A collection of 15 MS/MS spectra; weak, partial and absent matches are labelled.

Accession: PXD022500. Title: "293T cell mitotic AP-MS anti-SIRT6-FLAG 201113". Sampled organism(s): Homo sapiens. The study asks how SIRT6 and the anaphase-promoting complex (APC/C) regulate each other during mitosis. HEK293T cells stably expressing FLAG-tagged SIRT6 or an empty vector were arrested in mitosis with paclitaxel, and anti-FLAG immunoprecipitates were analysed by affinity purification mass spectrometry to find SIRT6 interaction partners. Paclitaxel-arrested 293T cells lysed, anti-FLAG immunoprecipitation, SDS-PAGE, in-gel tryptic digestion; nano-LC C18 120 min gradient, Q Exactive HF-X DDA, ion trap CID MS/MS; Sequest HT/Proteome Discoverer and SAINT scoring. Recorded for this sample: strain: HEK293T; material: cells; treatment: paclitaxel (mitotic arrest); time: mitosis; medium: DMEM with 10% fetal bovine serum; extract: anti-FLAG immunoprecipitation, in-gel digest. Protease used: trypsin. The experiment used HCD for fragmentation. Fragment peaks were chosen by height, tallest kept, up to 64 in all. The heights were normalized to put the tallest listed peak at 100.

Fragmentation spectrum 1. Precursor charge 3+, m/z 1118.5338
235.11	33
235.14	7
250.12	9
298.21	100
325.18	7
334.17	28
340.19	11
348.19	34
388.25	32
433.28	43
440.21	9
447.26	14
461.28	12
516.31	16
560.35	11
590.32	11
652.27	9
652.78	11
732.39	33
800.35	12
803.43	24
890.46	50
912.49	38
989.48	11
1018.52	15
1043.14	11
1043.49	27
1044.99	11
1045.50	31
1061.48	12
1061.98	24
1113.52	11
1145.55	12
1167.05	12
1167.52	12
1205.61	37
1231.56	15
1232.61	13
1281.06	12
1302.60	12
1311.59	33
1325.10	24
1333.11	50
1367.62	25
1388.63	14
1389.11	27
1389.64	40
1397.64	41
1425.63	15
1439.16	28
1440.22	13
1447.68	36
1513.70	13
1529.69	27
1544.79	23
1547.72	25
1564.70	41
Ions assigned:
y4	388.25
y5 +Q	516.31
y7 +SE	732.39
y8 +A	803.43
y9 +S	890.46
y10 +Q	1018.52
y21(2+)	1167.05
y24(2+) +GFQ	1333.11
y25(2+) +E	1397.64
b3 +LLA	298.21
b4 +Y	461.28
b5 +V	560.35
y25-H2O(2+)	1388.63
y25-NH3(2+)	1389.11
a4	433.28
int. LAY	348.19
int. LAYV	447.26
Interpretation: LLAYVEGFQEDLNTTFNQLTQSASEQGLAK and a calcium ion in place of two protons (+37.947 Da), position not fixed by the fragments (confidence 0.40)

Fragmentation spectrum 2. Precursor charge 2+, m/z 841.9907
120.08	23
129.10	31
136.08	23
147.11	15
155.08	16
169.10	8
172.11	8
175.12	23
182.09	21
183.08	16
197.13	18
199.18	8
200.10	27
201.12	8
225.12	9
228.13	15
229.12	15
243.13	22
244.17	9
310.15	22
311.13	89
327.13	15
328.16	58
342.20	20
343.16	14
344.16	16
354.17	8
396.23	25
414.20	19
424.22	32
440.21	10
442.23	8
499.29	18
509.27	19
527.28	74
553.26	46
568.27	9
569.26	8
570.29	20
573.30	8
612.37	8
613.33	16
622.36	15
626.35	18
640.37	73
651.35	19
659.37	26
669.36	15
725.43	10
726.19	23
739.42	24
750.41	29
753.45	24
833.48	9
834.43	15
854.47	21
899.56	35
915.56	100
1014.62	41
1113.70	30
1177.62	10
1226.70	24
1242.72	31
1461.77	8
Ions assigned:
y1 +K	147.11
y9	915.56
y10 +V	1014.62
y11 +V	1113.70
y12 +E	1242.72
b2 +QA	200.10
b3 +Q	328.16
b5 +IE	570.29
b6 +V	669.36
y1-H2O	129.10
b2-H2O	182.09
b2-NH3	183.08
b3-H2O	310.15
b3-NH3	311.13
b4-NH3	424.22
b5-NH3	553.26
b6-H2O	651.35
b7-H2O	750.41
a2	172.11
prec-NH3(2+)	833.48
int. EV-CO	201.12
int. IE-H2O	225.12
int. EV	229.12
int. IE	243.13
int. IEV	342.20
int. AQIE	442.23
Interpretation: QAQIEVVP[Oxidation]SASALIIK (confidence 0.35)

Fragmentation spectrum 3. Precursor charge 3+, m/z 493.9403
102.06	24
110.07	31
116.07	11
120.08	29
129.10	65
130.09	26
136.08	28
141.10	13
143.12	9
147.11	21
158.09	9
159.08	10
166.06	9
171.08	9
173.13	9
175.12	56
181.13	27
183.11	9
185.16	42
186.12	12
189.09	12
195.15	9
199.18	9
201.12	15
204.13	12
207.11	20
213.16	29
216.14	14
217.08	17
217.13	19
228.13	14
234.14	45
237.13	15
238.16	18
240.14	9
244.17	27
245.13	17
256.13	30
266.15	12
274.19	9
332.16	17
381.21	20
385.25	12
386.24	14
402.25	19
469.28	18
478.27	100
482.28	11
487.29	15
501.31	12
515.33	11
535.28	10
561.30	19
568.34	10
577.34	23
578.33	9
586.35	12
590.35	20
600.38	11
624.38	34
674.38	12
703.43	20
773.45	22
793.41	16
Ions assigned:
y1 +K	147.11
y2 +S	234.14
y3 +F	381.21
y4 +P	478.27
y5 +V	577.34
y7 +SE	793.41
b3 +[Carbamidomethyl]-SKI	386.24
b5 +TV	586.35
y1-H2O	129.10
y1-NH3	130.09
y2-H2O	216.14
b2-NH3	256.13
b4-H2O	469.28
b5-H2O	568.34
int. PFS	332.16
immonium E	102.06
immonium F	120.08
Interpretation: [Carbamidomethyl]-SKITVTSEVPFSK (confidence 0.65) / SK[Carbamidomethyl]ITVTSEVPFSK (confidence 0.05)
Localization is not certain.

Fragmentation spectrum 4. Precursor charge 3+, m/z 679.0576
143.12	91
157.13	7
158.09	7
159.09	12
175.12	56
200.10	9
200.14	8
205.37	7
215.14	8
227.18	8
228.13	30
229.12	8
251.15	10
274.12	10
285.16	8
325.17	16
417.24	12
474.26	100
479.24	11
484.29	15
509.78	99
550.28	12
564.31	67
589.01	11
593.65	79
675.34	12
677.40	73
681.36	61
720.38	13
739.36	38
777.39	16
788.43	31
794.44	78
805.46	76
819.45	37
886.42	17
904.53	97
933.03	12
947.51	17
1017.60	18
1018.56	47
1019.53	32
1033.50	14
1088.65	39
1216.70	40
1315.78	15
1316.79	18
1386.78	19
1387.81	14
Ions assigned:
y1 +R	175.12
y3 +LE	417.24
y4 +F	564.31
y5 +L	677.40
y6 +Q	805.46
y7 +V	904.53
y8 +L	1017.60
y9 +A	1088.65
y10 +Q	1216.70
y11 +V	1315.78
y17(2+)	933.03
b2 +[Carbamidomethyl]-IG	228.13
b3 +G	285.16
b6(2+) +QVH	325.17
b7 +A	720.38
b8 +V	819.45
b9 +Q	947.51
b9(2+)	474.26
b10 +A	1018.56
b10(2+)	509.78
y1-NH3	158.09
y6-NH3	788.43
a1	143.12
a2	200.14
int. QA	200.10
y11 iso1	1316.79
Interpretation: [Carbamidomethyl]-IGGQVHAVQALVQLFLER (confidence 0.70) / IGGQVH[Carbamidomethyl]AVQALVQLFLER (confidence 0.10)
Localization is not certain.

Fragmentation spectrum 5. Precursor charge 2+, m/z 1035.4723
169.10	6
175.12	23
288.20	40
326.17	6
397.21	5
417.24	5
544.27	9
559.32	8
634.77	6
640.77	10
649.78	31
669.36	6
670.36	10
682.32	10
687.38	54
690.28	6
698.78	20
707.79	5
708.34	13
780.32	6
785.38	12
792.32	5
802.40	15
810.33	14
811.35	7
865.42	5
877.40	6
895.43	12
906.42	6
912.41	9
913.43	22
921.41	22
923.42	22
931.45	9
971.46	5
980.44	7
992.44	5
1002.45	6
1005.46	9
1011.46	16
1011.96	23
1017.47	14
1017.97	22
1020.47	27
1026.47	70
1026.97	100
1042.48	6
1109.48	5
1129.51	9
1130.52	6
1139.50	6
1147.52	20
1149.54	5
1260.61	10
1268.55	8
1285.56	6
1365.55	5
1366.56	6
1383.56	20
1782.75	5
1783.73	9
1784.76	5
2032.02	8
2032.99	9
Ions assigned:
y1 +R	175.12
y2 +L	288.20
y3 +E	417.24
y5 +AA	559.32
y6 +Q	687.38
y7 +D	802.40
y8 +E	931.45
y10 +SE	1147.52
y11 +I	1260.61
b7	810.33
b8 +I	923.42
b10 +SE	1139.50
b11 +E	1268.55
b12 +D	1383.56
b16	1782.75
y6-H2O	669.36
y6-NH3	670.36
y7-NH3	785.38
y8-H2O	913.43
y9-H2O	1042.48
y10-H2O	1129.51
b2-H3PO4	169.10
b7-H2O	792.32
b9-H2O	992.44
b12-H2O	1365.55
a8	895.43
prec-H2O(2+)	1026.47
prec-NH3(2+)	1026.97
int. PAFID	544.27
Interpretation: S[Phospho]VPAFIDISEEDQAAELR (confidence 0.75)

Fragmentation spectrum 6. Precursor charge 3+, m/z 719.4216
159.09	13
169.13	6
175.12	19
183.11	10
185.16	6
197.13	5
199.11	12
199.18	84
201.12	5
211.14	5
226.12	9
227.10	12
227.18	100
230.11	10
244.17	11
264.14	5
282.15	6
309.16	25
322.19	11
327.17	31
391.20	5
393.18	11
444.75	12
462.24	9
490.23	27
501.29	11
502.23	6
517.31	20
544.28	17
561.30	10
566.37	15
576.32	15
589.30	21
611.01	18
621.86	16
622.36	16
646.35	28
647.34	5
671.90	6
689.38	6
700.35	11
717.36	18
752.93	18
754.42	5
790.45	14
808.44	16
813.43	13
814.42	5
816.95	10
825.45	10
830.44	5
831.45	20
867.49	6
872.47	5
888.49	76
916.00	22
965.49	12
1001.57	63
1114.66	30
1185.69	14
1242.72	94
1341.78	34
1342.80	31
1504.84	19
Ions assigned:
y1 +R	175.12
y5	517.31
y6 +E	646.35
y7 +K[Carbamidomethyl]	831.45
y8 +G	888.49
y8(2+)	444.75
y9 +I	1001.57
y9(2+)	501.29
y10 +I	1114.66
y11 +A	1185.69
y12 +G	1242.72
y12(2+)	621.86
y13 +V	1341.78
y14 +Y	1504.84
y14(2+)	752.93
y15(2+) +Q	816.95
y16(2+) +T	867.49
y17(2+) +P	916.00
y17(3+)	611.01
b2 +LL	227.18
y15-NH3(2+)	808.44
a2	199.18
int. VP-CO	169.13
int. VP	197.13
int. PT	199.11
int. TQ	230.11
int. PTQ-H2O	309.16
int. PTQ	327.17
int. QYV	391.20
int. TQY	393.18
int. PTQY	490.23
int. PTQYV	589.30
y12(2+) iso1	622.36
Interpretation: LLVPTQYVGAIIGK[Carbamidomethyl]EGATIR (confidence 0.90)
Monoisotopic mass: 2155.2365 Da
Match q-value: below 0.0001
Protein match: Insulin-like growth factor 2 mRNA-binding protein 1 (IGF2BP1, Q9NZI8)

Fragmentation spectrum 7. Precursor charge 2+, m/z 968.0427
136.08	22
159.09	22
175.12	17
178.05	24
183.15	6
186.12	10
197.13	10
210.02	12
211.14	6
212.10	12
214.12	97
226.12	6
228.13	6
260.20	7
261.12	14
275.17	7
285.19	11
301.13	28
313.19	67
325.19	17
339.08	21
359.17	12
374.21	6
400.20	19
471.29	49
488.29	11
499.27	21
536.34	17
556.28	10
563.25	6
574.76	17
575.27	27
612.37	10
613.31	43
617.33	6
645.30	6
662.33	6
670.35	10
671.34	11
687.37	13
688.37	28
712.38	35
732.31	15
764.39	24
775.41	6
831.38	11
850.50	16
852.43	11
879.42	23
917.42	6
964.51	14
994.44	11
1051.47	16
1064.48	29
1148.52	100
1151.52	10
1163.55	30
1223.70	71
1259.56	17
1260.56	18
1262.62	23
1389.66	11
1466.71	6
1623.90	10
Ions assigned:
y2 +IK	260.20
y4 +YL	536.34
y7 +SNI	850.50
y10 +PYI	1223.70
b2 +[Carbamidomethyl]-VG	214.12
b3 +V	313.19
b4 +W	499.27
b5 +N	613.31
b6 +V	712.38
a2	186.12
a3	285.19
int. PYI	374.21
int. VWN	400.20
int. PYISNI	688.37
immonium Y	136.08
immonium W	159.09
Interpretation: [Carbamidomethyl]-VGVWNVPYISNIYLIK (confidence 0.75)

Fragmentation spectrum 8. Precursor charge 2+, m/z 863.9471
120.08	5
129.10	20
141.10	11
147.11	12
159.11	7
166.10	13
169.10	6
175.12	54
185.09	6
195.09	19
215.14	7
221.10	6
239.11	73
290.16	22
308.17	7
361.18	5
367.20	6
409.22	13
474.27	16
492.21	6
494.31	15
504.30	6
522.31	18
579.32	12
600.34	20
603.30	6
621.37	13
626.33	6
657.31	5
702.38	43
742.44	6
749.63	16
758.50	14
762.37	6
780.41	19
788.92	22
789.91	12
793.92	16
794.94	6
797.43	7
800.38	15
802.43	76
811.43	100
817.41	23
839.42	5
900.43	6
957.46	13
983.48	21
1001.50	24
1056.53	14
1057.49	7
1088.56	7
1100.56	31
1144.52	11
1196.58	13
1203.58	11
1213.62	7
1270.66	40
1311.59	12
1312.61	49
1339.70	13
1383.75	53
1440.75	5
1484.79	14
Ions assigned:
y1 +R	175.12
y3 +AD	361.18
y4 +L	474.27
y5 +E	603.30
y6 +V	702.38
y7 +D	817.41
b2 +HT	239.11
b4 +LG	409.22
b5 +L	522.31
b6 +V	621.37
y7-NH3	800.38
b2-H2O	221.10
b5-H2O	504.30
a5	494.31
Interpretation: HTLGLVTM[Carbamidomethyl]DVELADR (confidence 0.70)

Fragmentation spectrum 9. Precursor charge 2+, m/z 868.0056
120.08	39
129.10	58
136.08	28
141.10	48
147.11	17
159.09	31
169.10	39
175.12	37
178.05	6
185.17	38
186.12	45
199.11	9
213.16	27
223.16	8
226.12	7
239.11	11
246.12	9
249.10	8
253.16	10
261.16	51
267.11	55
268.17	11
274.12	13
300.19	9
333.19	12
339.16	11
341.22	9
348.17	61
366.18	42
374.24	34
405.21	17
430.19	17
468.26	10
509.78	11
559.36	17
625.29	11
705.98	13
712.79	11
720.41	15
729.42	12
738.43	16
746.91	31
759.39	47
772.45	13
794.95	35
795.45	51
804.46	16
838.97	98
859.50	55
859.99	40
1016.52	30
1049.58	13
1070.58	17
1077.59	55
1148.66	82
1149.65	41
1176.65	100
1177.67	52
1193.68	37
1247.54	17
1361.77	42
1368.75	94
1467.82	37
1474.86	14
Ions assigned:
y1 +K	147.11
y2 +N	261.16
y3 +L	374.24
y4 +K[Carbamidomethyl]	559.36
b6	772.45
b9 +GTF	1077.59
b10 +V	1176.65
b11 +K[Carbamidomethyl]	1361.77
b12 +L	1474.86
b13(2+) +N	794.95
y1-H2O	129.10
b2-NH3	253.16
b12-NH3(2+)	729.42
a9	1049.58
a10	1148.66
prec-NH3(2+)	859.50
int. GTFV	405.21
immonium F	120.08
b13(2+) iso1	795.45
Interpretation: LRQIFNGTFVK[Carbamidomethyl]LNK (confidence 0.40)

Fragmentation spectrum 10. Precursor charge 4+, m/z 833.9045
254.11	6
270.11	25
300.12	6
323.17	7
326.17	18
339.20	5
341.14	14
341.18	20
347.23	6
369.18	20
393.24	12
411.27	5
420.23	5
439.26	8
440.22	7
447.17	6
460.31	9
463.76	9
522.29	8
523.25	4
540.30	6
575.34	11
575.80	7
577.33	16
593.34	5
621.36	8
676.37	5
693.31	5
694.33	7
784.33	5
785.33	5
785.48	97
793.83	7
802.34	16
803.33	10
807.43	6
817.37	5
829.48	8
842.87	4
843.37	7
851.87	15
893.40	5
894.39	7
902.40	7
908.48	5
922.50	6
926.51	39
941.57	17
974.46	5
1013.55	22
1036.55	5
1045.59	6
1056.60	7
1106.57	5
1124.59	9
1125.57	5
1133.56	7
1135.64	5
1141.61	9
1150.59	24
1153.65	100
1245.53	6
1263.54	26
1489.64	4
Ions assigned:
y3 +TVK	347.23
y4 +I	460.31
y5 +D	575.34
y7 +PI	785.48
y7(2+)	393.24
y9 +GV	941.57
y10 +D	1056.60
y11 +P	1153.65
y11(2+)	577.33
b4	447.17
b12	1263.54
b14 +PE	1489.64
b15(2+) +N	802.34
b16(2+) +V	851.87
b17(2+) +T	902.40
y11-H2O	1135.64
b3-H2O	300.12
b12-H2O	1245.53
b15-NH3(2+)	793.83
b16-H2O(2+)	842.87
b16-NH3(2+)	843.37
b17-H2O(2+)	893.40
int. PDG	270.11
int. IPD	326.17
int. PEN	341.14
int. PDGV	369.18
int. PIDI	439.26
int. PENV	440.22
int. PIDIT	540.30
Interpretation: TSEEGTSEENKAPENVTC[Carbamidomethyl]TIPDGVPIDITVK selected as M+2 (confidence 0.90)
Monoisotopic mass: 3329.5821 Da
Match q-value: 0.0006
Protein match: General transcription factor 3C polypeptide 3 (GTF3C3, Q9Y5Q9)

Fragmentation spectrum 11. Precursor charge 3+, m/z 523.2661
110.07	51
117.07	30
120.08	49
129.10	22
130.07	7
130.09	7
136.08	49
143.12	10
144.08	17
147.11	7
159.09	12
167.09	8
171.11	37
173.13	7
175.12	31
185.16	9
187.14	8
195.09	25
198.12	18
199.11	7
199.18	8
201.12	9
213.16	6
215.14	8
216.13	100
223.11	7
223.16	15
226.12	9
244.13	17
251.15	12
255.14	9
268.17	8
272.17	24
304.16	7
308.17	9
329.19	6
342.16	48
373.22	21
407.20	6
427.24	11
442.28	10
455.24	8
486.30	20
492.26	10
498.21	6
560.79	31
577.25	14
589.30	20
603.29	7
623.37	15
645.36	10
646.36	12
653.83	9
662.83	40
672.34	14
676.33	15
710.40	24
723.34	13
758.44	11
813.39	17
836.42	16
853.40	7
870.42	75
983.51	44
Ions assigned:
y1 +R	175.12
y2 +P	272.17
y3 +T	373.22
y4 +L	486.30
y5 +H	623.37
y6 +S	710.40
y7 +C[Carbamidomethyl]	870.42
y8 +I	983.51
y8(2+)	492.26
y9(2+) +H	560.79
y10(2+) +G	589.30
y11(2+) +F	662.83
b2 +[Carbamidomethyl]-SV	244.13
y2-NH3	255.14
y7-NH3	853.40
y11-H2O(2+)	653.83
b2-H2O	226.12
a1	117.07
a2	216.13
int. GH-CO	167.09
int. TP-CO	171.11
int. LT-CO	187.14
int. GH	195.09
int. TP	199.11
int. LT	215.14
int. HI-CO	223.16
int. HI	251.15
int. GHI	308.17
int. FGH	342.16
int. FGHI	455.24
int. HIC[Carbamidomethyl]S	498.21
immonium H	110.07
immonium F	120.08
Interpretation: [Carbamidomethyl]-SVFGHIC[Carbamidomethyl]SHLTPR (confidence 0.70)

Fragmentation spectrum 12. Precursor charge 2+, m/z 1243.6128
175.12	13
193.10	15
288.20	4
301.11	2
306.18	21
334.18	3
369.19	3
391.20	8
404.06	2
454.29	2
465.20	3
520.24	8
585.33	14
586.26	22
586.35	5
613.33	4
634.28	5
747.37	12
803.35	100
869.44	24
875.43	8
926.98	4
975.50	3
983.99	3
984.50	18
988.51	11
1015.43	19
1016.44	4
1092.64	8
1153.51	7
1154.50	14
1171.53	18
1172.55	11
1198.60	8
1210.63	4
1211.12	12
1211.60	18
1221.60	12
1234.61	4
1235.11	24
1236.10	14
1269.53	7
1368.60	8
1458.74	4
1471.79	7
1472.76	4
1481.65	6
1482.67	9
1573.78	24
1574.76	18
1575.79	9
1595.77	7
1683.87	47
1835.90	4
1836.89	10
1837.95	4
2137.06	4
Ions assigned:
y1 +R	175.12
y6	803.35
y8 +PD	1015.43
y9 +R	1171.53
y15(2+)	926.98
y16(2+) +N	983.99
b2 +[Carbamidomethyl]-YI	334.18
b3 +G	391.20
b4 +E	520.24
b5 +N	634.28
b6 +L	747.37
b7 +Q	875.43
b8 +L	988.51
b12	1471.79
b14 +PD	1683.87
y3-NH3	465.20
y9-H2O	1153.51
y9-NH3	1154.50
y10-NH3	1269.53
y11-NH3	1368.60
y15-NH3	1835.90
a1	193.10
a2	306.18
prec-H2O(2+)	1234.61
int. GEN	301.11
int. DRP	369.19
Interpretation: [Carbamidomethyl]-YIGENLQLLVDRPDGTYC[Carbamidomethyl]FR (confidence 0.70)

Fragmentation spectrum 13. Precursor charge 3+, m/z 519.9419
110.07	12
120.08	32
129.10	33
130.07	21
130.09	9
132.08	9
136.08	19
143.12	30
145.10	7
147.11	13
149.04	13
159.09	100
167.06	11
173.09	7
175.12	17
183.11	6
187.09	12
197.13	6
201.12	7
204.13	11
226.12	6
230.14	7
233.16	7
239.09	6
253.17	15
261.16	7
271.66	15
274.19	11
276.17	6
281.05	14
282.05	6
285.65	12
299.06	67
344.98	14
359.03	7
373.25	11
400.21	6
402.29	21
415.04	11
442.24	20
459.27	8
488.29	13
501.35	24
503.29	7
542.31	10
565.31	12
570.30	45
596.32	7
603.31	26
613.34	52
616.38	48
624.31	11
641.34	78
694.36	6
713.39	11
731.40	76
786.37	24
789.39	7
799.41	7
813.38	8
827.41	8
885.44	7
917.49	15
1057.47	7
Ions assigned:
y1 +K	147.11
y3 +VR	402.29
y4 +V	501.35
y5 +D	616.38
y6 +D	731.40
y7 +W	917.49
y11(2+)	694.36
b3 +[Carbamidomethyl]-IRD	442.24
b4 +Q	570.30
b4(2+)	285.65
b5 +A	641.34
b6 +W	827.41
b8 +DD	1057.47
y1-H2O	129.10
y1-NH3	130.09
y6-H2O	713.39
b5-NH3	624.31
a1	143.12
a4	542.31
a5	613.34
immonium W	159.09
Interpretation: [Carbamidomethyl]-IRDQAWDDVVRK (confidence 0.70) / IRD[Carbamidomethyl]QAWDDVVRK (confidence 0.15)
Localization is not certain.
Protein match: U3 small nucleolar ribonucleoprotein protein MPP10 (MPHOSPH10, O00566)

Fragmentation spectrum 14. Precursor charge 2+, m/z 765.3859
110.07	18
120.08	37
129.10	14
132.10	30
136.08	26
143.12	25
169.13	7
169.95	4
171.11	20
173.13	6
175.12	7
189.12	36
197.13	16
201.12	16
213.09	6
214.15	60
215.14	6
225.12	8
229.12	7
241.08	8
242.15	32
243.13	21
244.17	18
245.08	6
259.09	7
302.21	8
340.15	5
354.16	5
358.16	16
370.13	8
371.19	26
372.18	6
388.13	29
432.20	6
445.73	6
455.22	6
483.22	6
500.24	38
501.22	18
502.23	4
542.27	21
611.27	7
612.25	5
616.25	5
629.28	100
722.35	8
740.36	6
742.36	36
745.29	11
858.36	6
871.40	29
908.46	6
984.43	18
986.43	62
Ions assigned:
y1 +L	132.10
y2 +G	189.12
y3 +L	302.21
b2 +[Carbamidomethyl]-AL	242.15
b3 +E	371.19
b4 +E	500.24
b5 +E	629.28
b6 +L	742.36
b7 +E	871.40
b8 +D	986.43
y2-H2O	171.11
b5-H2O	611.27
a2	214.15
int. DL-CO	201.12
int. LE-CO	215.14
int. LE-H2O	225.12
int. DL	229.12
int. EE-H2O	241.08
int. LE	243.13
int. ED	245.08
int. EE	259.09
int. LED-H2O	340.15
int. LEE-H2O	354.16
int. LED	358.16
int. EEE-H2O	370.13
int. LEE	372.18
int. EEE	388.13
int. LEEE	501.22
Interpretation: [Carbamidomethyl]-ALEEELEDLELGL (confidence 0.75)

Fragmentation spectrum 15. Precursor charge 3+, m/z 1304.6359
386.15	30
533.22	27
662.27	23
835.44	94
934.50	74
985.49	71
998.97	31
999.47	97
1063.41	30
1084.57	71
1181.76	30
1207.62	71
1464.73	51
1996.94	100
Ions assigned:
y7	835.44
y8 +V	934.50
y10 +C[Carbamidomethyl]I	1207.62
y12 +EQ	1464.73
y16	1996.94
y16(2+)	998.97
b8	985.49
b9 +V	1084.57
int. PC[Carbamidomethyl]Q	386.15
int. PC[Carbamidomethyl]QF	533.22
int. PC[Carbamidomethyl]QFE	662.27
Interpretation: LAEKEDWIVDNEGLTSLPC[Carbamidomethyl]QFEQC[Carbamidomethyl]IVC[Carbamidomethyl]SLQSLK selected as M+2 (confidence 0.60)